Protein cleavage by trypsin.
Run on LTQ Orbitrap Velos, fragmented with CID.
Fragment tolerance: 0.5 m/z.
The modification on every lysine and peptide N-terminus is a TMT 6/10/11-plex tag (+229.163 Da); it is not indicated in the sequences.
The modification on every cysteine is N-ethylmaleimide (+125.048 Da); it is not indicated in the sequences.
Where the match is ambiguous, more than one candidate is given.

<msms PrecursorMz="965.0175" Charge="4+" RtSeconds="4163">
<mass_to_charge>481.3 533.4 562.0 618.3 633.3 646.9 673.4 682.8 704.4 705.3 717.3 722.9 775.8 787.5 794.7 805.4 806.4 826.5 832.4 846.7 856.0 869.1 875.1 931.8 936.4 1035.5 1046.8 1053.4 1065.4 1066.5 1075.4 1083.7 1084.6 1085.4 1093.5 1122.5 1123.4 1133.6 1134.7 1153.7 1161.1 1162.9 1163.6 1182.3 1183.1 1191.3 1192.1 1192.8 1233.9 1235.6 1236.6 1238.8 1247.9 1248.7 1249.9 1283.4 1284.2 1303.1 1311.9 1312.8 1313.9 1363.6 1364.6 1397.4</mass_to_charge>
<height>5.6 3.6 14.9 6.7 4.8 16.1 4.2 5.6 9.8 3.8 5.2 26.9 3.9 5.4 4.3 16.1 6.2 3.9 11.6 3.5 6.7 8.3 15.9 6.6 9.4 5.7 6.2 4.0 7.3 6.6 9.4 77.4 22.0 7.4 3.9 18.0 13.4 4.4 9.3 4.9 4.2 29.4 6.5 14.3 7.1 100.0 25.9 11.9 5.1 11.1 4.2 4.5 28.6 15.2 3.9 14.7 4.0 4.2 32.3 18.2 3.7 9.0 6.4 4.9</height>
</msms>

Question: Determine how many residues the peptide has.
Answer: It has 34 residues.

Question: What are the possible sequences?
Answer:
* FGQAATMEGIGAIGGTPPAFNRPAPGAEFAPNKR (0.99)

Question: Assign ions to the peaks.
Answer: y6²⁺ (481.3), b4 (633.3), b11²⁺ (646.9), b5 (704.4), b5 M+1 (705.3), y18³⁺ (722.9), b6-H2O (787.5), b6 (805.4), b6 M+1 (806.4), y22³⁺ (832.4), y24³⁺ (875.1), b7 (936.4), b8 (1065.4), y18²⁺ (1083.7), b9 (1122.5), b9 M+1 (1123.4), y20²⁺ (1162.9), y21-H2O²⁺ (1182.3), y21²⁺ (1191.3), b10 (1235.6), b10 M+1 (1236.6), y22²⁺ (1247.9), y23²⁺ (1283.4), y24²⁺ (1311.9), b12 (1363.6), b12 M+1 (1364.6)

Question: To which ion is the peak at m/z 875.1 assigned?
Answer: Assignment for m/z 875.1: y24³⁺, i.e. the last 24 residues (GAIGGTPPAFNRPAPGAEFAPNKR), charge 3+.

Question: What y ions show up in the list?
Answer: y6, y18, y20, y21, y22, y23 and y24.